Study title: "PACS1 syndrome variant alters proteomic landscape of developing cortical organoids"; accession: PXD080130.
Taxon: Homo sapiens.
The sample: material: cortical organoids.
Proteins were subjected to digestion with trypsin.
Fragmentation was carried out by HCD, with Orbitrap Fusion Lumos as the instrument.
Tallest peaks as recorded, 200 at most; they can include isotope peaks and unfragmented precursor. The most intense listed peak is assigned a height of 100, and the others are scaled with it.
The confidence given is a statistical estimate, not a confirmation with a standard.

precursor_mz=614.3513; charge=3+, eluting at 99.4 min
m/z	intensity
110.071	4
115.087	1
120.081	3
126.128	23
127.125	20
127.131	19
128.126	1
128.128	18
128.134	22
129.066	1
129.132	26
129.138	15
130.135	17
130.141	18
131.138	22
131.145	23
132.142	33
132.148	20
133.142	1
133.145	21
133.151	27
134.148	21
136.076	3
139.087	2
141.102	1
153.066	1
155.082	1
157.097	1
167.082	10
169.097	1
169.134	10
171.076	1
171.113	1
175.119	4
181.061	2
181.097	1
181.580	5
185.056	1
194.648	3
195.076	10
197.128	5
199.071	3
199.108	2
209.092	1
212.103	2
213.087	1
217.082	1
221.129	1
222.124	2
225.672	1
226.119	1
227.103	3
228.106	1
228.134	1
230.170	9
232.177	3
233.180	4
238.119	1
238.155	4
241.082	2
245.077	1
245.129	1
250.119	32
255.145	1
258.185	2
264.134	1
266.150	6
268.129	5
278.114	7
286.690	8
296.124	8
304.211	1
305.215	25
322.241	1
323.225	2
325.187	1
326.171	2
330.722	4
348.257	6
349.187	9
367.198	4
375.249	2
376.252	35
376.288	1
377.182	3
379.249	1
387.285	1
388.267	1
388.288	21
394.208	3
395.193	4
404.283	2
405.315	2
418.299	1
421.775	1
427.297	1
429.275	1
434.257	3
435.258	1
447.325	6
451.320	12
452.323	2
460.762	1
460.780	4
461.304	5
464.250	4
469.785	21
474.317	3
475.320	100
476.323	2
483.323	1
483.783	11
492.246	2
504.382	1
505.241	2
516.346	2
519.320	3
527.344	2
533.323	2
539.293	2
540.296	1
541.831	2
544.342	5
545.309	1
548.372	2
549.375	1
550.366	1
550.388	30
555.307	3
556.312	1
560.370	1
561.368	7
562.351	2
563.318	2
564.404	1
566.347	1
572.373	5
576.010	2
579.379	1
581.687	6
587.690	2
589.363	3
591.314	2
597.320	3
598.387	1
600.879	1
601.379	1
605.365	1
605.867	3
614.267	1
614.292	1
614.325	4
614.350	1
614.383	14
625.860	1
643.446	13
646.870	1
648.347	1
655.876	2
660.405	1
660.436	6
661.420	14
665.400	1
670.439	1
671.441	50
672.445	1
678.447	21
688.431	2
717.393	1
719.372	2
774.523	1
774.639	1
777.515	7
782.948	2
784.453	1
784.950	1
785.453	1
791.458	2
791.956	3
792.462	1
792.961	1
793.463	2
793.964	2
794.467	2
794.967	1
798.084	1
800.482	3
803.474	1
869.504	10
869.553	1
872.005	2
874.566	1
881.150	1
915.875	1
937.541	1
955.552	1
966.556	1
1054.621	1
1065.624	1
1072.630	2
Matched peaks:
y2	550.388
y3	678.447
y4	777.515
y5	874.566
b1	376.252
b2	475.320
b3	572.373
b4	671.441
b5	800.482
y3-18	660.436
y3-17	661.420
y5-17(2+)	429.275
y7-98	1072.630
b6-98	869.504
b7-98	966.556
b8-98	1065.624
a1	348.257
a2	447.325
a4	643.446
p(3+)	614.350
VP-28 internal	169.134
VP internal	197.128
VQ internal	228.134
PVQ internal	325.187
PVE internal	326.171
QK[+304.2071] internal	561.368
intact tag	305.215
reporter ion	126.128
reporter ion	127.125
reporter ion	127.131
reporter ion	128.126
reporter ion	128.128
reporter ion	128.134
reporter ion	129.132
reporter ion	129.138
reporter ion	130.135
reporter ion	130.141
reporter ion	131.138
reporter ion	131.145
reporter ion	132.142
reporter ion	132.148
reporter ion	133.142
reporter ion	133.145
reporter ion	133.151
reporter ion	134.148
b2+i	476.323
b4+i	672.445
Best candidate: [+304.2071]-AVPVES[+79.9663]PVQK[+304.2071]V
Probability: 0.99
Formula: C68[13C]14H140N15[15N]4O25P | Theoretical neutral mass: 1840.0356 Da | Explained intensity: 62% | Backbone bonds with an ion: 9 of 10 | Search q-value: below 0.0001 | From protein: Adenosine 3'-phospho 5'-phosphosulfate transporter 1 (SLC35B2, Q8TB61) | Location: 422-432 | Taxon: Homo sapiens | Observed mass: 1840.032 Da | Order not fixed by the main ion series: K10-V11